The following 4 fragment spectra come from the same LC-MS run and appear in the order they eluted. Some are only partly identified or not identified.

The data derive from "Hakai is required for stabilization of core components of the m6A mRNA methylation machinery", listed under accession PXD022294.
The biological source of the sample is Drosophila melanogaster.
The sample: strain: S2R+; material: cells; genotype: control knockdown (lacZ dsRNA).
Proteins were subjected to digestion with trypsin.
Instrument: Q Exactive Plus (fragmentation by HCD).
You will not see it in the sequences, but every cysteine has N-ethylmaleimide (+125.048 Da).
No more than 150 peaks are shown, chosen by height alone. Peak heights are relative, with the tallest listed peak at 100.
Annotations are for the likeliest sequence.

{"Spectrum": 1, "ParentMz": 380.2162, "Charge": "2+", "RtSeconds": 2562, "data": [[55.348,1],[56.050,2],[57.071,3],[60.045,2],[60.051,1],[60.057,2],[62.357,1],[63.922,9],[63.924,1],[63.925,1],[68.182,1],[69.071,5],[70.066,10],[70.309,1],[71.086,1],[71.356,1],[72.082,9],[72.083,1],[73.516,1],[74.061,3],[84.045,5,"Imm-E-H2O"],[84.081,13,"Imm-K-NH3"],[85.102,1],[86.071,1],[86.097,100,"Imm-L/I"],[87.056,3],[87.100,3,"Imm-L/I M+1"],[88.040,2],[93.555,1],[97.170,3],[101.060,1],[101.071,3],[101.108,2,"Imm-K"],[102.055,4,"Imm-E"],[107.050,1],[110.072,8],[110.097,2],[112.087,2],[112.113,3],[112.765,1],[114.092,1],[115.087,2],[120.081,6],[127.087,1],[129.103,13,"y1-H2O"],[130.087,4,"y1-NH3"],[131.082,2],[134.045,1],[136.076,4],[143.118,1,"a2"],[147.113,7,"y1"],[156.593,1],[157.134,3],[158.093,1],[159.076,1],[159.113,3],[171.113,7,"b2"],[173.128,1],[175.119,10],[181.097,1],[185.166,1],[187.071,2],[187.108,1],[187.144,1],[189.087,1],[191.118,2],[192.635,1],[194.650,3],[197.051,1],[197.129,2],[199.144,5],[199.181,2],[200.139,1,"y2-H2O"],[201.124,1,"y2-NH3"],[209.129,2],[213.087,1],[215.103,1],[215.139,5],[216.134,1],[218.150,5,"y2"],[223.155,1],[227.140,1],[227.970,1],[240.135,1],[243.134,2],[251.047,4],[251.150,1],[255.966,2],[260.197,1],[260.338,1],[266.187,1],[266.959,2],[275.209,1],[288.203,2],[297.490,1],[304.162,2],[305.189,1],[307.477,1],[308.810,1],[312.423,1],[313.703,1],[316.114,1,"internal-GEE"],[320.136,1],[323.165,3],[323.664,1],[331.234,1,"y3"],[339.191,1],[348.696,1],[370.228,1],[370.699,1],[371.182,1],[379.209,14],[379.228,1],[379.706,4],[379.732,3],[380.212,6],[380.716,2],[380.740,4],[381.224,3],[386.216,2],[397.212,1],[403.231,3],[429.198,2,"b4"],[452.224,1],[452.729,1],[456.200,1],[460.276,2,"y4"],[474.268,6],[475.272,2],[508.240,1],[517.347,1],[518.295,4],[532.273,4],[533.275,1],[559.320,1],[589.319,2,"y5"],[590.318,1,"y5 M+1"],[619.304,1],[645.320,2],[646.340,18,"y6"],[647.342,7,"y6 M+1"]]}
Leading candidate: IGEEIAK
Confidence: 0.80
Other candidates: LGEEIAK (0.20)

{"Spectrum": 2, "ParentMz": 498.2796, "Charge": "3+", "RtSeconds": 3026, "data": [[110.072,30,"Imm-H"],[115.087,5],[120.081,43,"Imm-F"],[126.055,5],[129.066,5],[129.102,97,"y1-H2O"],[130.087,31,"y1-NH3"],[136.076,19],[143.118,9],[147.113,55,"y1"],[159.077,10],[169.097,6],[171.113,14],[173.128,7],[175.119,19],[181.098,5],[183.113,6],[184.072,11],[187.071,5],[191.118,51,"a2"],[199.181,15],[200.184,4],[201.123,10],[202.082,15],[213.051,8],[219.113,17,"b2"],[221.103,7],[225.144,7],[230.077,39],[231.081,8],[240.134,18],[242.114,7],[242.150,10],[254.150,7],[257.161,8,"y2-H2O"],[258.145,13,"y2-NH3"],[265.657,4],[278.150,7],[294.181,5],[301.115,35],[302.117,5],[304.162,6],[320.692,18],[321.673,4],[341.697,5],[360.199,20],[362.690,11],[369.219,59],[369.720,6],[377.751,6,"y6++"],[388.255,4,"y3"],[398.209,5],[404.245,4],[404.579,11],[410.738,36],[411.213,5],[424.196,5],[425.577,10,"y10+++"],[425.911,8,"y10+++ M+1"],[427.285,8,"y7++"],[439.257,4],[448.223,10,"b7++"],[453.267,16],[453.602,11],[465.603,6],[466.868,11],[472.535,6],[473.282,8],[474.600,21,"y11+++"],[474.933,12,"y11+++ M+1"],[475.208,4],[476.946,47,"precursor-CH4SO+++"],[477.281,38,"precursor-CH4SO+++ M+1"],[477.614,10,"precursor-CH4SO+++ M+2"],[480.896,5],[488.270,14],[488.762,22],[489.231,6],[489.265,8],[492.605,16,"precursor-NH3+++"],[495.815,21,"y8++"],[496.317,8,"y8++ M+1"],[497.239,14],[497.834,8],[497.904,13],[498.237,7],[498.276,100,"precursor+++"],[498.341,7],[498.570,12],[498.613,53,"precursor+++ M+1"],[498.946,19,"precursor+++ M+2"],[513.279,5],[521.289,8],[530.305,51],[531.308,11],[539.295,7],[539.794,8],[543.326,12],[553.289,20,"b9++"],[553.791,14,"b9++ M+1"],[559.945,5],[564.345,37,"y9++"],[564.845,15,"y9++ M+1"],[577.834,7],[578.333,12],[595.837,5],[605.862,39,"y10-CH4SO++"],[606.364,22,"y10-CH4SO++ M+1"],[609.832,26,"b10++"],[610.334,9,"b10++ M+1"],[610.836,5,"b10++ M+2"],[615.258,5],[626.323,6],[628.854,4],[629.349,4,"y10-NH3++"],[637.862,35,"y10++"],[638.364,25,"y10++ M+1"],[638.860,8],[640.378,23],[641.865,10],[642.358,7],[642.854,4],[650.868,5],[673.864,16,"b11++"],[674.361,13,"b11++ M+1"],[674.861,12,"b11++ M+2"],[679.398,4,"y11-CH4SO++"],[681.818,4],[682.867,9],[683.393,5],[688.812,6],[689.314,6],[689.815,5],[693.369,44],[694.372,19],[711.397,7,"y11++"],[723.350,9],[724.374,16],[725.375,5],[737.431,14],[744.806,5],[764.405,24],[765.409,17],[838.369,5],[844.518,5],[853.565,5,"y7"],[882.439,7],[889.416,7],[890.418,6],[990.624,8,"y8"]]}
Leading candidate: AFM(+15.99)HHVRPILQK
Confidence: 0.99
Bonds covered: 10 of 11

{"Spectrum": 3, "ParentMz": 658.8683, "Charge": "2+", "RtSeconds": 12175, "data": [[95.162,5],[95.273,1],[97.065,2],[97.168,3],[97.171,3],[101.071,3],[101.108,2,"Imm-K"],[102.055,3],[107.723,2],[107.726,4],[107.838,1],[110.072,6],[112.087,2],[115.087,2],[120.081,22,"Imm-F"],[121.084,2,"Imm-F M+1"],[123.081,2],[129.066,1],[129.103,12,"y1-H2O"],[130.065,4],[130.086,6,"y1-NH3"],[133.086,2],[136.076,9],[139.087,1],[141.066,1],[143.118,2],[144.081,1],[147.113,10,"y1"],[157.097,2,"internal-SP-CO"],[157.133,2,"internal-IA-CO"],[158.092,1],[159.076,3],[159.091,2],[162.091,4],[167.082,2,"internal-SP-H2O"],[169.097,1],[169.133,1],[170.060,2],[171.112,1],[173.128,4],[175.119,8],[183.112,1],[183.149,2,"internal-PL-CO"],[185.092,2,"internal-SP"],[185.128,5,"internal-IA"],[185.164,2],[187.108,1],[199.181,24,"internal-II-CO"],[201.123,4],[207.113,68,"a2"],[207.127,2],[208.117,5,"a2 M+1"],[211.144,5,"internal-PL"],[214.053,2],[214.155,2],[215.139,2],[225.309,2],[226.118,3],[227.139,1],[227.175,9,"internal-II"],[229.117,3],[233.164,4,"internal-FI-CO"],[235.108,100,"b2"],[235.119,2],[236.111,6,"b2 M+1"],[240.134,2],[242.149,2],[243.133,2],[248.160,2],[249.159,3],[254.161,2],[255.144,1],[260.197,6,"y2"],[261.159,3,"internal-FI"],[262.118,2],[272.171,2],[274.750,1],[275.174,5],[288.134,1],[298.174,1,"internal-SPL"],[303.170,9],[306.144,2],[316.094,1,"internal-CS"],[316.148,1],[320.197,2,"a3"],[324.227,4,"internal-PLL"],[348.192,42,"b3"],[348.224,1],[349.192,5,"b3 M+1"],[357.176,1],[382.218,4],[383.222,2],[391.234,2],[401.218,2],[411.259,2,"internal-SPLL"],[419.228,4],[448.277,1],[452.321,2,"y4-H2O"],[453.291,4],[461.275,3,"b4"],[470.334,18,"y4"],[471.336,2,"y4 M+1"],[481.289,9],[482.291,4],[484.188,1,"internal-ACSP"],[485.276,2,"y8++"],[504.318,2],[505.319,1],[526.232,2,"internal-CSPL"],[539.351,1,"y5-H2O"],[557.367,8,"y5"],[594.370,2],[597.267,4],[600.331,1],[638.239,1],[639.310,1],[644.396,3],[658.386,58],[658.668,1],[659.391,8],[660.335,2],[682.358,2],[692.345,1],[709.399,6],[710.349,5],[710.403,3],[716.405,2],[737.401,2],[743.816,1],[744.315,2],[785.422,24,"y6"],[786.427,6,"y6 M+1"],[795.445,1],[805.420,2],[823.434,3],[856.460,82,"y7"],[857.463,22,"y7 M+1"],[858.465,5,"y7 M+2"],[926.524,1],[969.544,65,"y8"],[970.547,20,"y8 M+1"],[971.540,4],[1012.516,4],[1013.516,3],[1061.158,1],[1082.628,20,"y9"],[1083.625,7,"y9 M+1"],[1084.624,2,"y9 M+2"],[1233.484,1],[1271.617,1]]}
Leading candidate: SFIIACSPLLK
Confidence: 0.99
Bonds covered: 8 of 10 | Protein: Lethal (3) 80Fj, isoform A (l(3)80Fj, Q7PLL6)

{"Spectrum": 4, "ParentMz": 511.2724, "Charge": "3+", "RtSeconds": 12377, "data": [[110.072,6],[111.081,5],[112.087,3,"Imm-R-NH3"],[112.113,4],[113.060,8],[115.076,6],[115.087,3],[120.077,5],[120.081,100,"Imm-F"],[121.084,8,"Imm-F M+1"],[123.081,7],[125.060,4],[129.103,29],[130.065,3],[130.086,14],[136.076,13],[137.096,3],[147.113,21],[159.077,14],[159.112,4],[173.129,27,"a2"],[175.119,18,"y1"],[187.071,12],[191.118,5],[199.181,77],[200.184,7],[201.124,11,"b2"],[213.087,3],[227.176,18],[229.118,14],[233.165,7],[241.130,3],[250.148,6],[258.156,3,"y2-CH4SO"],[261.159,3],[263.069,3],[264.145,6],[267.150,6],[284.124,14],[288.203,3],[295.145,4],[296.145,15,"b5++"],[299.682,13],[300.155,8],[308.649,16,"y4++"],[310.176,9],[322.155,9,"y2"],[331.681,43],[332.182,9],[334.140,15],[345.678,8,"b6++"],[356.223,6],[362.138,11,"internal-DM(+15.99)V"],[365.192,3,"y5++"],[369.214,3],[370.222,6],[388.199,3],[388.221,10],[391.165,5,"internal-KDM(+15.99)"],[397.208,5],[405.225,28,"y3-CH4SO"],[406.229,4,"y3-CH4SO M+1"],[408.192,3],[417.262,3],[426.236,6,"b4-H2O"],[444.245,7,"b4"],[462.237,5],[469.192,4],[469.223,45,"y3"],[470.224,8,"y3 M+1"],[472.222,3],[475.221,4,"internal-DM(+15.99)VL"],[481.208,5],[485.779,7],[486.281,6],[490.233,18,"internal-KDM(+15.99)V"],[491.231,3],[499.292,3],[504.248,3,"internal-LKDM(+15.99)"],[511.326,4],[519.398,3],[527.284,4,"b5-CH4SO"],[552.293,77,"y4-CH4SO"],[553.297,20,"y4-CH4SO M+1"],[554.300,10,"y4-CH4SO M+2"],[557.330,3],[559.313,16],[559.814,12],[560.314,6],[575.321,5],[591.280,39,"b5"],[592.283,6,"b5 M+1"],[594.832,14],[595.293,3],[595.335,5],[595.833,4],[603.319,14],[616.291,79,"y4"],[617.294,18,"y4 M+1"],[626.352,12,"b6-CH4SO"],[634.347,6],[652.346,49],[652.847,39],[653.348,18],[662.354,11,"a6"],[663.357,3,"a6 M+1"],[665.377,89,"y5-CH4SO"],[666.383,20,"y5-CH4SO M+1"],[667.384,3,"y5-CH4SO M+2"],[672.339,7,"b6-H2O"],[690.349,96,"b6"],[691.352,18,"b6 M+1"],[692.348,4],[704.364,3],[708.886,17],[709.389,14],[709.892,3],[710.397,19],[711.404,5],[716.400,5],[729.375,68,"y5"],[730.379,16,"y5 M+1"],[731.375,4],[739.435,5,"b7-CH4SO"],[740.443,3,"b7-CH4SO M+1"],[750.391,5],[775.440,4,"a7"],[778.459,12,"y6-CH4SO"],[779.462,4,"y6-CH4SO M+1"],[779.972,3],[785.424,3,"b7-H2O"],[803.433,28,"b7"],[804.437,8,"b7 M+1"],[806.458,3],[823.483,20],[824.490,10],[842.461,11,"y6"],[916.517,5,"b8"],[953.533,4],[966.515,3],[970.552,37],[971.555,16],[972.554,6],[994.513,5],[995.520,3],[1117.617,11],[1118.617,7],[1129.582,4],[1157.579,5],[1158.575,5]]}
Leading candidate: SLKDM(+15.99)VLLFFM(+15.99)R
Confidence: 0.99
Bonds covered: 9 of 11 | Protein: Golgi-specific brefeldin A-resistance guanine nucleotide exchange factor 1 (garz, A1Z8W8)